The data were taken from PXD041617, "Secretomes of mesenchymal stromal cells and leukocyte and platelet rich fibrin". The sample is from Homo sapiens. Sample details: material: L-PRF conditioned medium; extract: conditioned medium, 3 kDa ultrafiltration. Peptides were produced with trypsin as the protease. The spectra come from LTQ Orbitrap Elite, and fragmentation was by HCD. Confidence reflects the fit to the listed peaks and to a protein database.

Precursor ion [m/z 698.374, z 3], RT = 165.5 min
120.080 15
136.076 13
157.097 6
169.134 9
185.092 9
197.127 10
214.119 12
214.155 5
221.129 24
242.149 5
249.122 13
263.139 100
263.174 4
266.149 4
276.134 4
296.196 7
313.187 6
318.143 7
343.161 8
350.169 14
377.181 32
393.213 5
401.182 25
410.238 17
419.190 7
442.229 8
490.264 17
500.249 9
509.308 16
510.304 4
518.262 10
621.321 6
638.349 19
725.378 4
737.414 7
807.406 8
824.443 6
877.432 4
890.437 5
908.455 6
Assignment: TFQIPGYTVPVVNVEVSPF [probable, 90%]
Modifications: none
Chemical formula: C100H149N21O28
Calculated monoisotopic mass: 2092.0881 Da
Explained intensity: 84%
Bond coverage: 7 of 18
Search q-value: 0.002
Specificity: one end was not made by the enzyme
Peak identities: 263.139 y2, 377.181 b3, 221.129 a2, 638.349 internal PVVNVE, 410.238 internal PVVN, 490.264 b4, 509.308 internal PVVNV, 120.080 imm F, 350.169 y3, 136.076 imm Y, 249.122 b2, 214.119 internal VN, 518.262 internal PGYTV, 197.127 internal VP, 169.134 internal VP-CO, 185.092 internal SP, 343.161 internal NVE, 807.406 b7, 442.229 internal VNVE, 318.143 internal PGY, 296.196 internal VPV, 419.190 internal PGYT, 157.097 internal SP-CO, 908.455 b8, 313.187 internal VVN, 242.149 internal QI, 890.437 b8-H2O, 214.155 internal QI-CO, 276.134 internal FQ